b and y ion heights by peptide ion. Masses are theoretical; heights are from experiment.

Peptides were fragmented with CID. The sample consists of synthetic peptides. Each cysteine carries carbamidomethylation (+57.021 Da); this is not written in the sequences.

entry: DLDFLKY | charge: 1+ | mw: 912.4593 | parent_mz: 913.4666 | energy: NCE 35
m/z | Height (%) | ion
---: | ---: | ---:
310.176 | 21 | y2
344.145 | 52 | b3
423.260 | 11 | y3
491.214 | 77 | b4
570.329 | 23 | y4
604.298 | 100 | b5
685.356 | 9 | y5
732.393 | 22 | b6
798.440 | 34 | y6

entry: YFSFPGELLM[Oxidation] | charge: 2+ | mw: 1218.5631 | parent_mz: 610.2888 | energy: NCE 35
m/z | Height (%) | ion
---: | ---: | ---:
279.137 | 11 | y2
311.139 | 8 | b2
392.221 | 19 | y3
398.171 | 6 | b3
521.264 | 4 | y4
545.239 | 29 | b4
578.285 | 36 | y5
642.292 | 4 | b5
675.338 | 100 | y6
699.314 | 2 | b6
822.407 | 5 | y7
828.356 | 22 | b7
909.439 | 2 | y8
941.440 | 13 | b8
1054.524 | 15 | b9
1056.507 | 8 | y9

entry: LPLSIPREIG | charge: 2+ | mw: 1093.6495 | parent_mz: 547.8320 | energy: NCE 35
m/z | Height (%) | ion
---: | ---: | ---:
211.144 | 18 | b2
324.228 | 10 | b3
411.260 | 11 | b4
442.764 | 5 | y8++
453.774 | 9 | b8++
474.267 | 3 | y4
491.290 | 79 | y9++
510.316 | 25 | b9++
524.344 | 20 | b5
571.320 | 100 | y5
684.404 | 18 | y6
771.436 | 47 | y7
884.520 | 30 | y8
906.541 | 3 | b8
981.573 | 3 | y9

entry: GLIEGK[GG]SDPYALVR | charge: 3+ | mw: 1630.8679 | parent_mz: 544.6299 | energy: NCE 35
m/z | Height (%) | ion
---: | ---: | ---:
171.113 | 3 | b2
175.119 | 1 | y1
274.187 | 5 | y2
284.197 | 14 | b3
311.190 | 1 | y5++
356.703 | 2 | b6++
359.716 | 86 | y6++
387.271 | 17 | y3
400.219 | 2 | b7++
413.239 | 14 | b4
417.229 | 8 | y7++
458.309 | 63 | y4
460.745 | 5 | y8++
470.261 | 4 | b5
506.259 | 8 | b9++
581.814 | 5 | y9++
587.791 | 10 | b10++
610.325 | 76 | y10++
621.372 | 13 | y5
623.309 | 12 | b11++
674.846 | 88 | y11++
679.851 | 5 | b12++
712.399 | 9 | b6
718.425 | 28 | y6
729.385 | 3 | b13++
731.388 | 100 | y12++
799.431 | 5 | b7
833.452 | 3 | y7
914.458 | 26 | b8
920.484 | 3 | y8

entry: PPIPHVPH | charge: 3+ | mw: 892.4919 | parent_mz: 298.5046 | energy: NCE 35
m/z | Height (%) | ion
---: | ---: | ---:
156.077 | 40 | y1
176.603 | 1 | y3++
195.113 | 1 | b2
245.132 | 8 | y4++
253.130 | 34 | y2
271.658 | 62 | b5++
293.658 | 25 | y5++
308.197 | 7 | b3
321.192 | 12 | b6++
350.200 | 6 | y6++
352.198 | 28 | y3
369.719 | 3 | b7++
398.727 | 100 | y7++
405.250 | 17 | b4
489.257 | 3 | y4
542.309 | 5 | b5
586.310 | 16 | y5

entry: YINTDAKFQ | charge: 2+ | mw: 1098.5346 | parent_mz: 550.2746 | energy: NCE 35
m/z | Height (%) | ion
---: | ---: | ---:
247.142 | 2 | y4++
277.155 | 34 | b2
294.145 | 10 | y2
355.179 | 3 | y6++
391.198 | 16 | b3
403.706 | 23 | b7++
412.201 | 6 | y7++
422.240 | 11 | y3
468.743 | 13 | y8++
477.240 | 26 | b8++
492.245 | 11 | b4
493.277 | 25 | y4
607.272 | 15 | b5
608.304 | 24 | y5
678.309 | 8 | b6
709.352 | 21 | y6
806.404 | 12 | b7
823.394 | 100 | y7
936.479 | 8 | y8
953.473 | 24 | b8

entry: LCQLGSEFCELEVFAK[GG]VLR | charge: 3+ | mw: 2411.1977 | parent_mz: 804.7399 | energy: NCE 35
m/z | Height (%) | ion
---: | ---: | ---:
274.122 | 14 | b2
288.203 | 5 | y2
350.727 | 2 | y5++
387.271 | 14 | y3
402.181 | 19 | b3
424.261 | 4 | y6++
473.795 | 6 | y7++
515.265 | 20 | b4
538.317 | 3 | y8++
572.286 | 7 | b5
594.859 | 3 | y9++
629.409 | 25 | y4
659.318 | 7 | b6
700.446 | 29 | y5
739.395 | 11 | y11++
788.361 | 12 | b7
812.929 | 6 | y12++
847.515 | 45 | y6
877.451 | 7 | y13++
920.967 | 38 | y14++
935.429 | 5 | b8
946.583 | 19 | y7
949.477 | 53 | y15++
1006.019 | 42 | y16++
1013.474 | 4 | b16++
1070.049 | 100 | y17++
1075.626 | 14 | y8
1095.460 | 4 | b9
1119.550 | 3 | b18++
1150.064 | 4 | y18++
1188.710 | 4 | y9
1224.502 | 8 | b10
1317.753 | 2 | y10
1337.586 | 3 | b11
1466.629 | 5 | b12
1477.783 | 1 | y11
1565.697 | 4 | b13
1783.803 | 1 | b15

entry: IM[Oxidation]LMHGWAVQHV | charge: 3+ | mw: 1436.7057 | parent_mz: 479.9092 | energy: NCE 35
m/z | Height (%) | ion
---: | ---: | ---:
241.640 | 1 | y4++
255.145 | 9 | y2
261.127 | 15 | b2
277.158 | 1 | y5++
321.659 | 10 | b5++
350.169 | 7 | b6++
370.198 | 3 | y6++
374.211 | 7 | b3
383.204 | 8 | y3
398.709 | 13 | y7++
443.209 | 22 | b7++
467.238 | 15 | y8++
505.251 | 3 | b4
528.262 | 8 | b9++
532.758 | 19 | y9++
553.309 | 31 | y5
589.300 | 96 | y10++
592.291 | 7 | b10++
642.310 | 7 | b5
660.821 | 10 | b11++
662.818 | 100 | y11++
699.332 | 2 | b6
739.389 | 5 | y6
796.410 | 13 | y7
933.469 | 2 | y8
956.448 | 2 | b8
1055.516 | 1 | b9

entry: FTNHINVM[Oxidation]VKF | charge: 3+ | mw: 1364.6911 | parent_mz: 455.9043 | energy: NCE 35
m/z | Height (%) | ion
---: | ---: | ---:
147.594 | 8 | y2++
166.086 | 9 | y1
197.128 | 1 | y3++
249.123 | 8 | b2
250.616 | 2 | b4++
270.646 | 3 | y4++
294.181 | 4 | y2
307.158 | 3 | b5++
320.180 | 10 | y5++
363.166 | 2 | b3
364.180 | 9 | b6++
377.202 | 4 | y6++
393.250 | 11 | y3
413.714 | 7 | b7++
433.744 | 19 | y7++
487.232 | 8 | b8++
500.225 | 9 | b4
502.273 | 6 | y8++
536.766 | 6 | b9++
540.285 | 23 | y4
559.295 | 52 | y9++
600.813 | 8 | b10++
609.819 | 100 | y10++
613.309 | 5 | b5
639.353 | 11 | y5
727.352 | 9 | b6
753.396 | 9 | y6
826.421 | 4 | b7
866.480 | 2 | y7
973.456 | 2 | b8
1072.524 | 5 | b9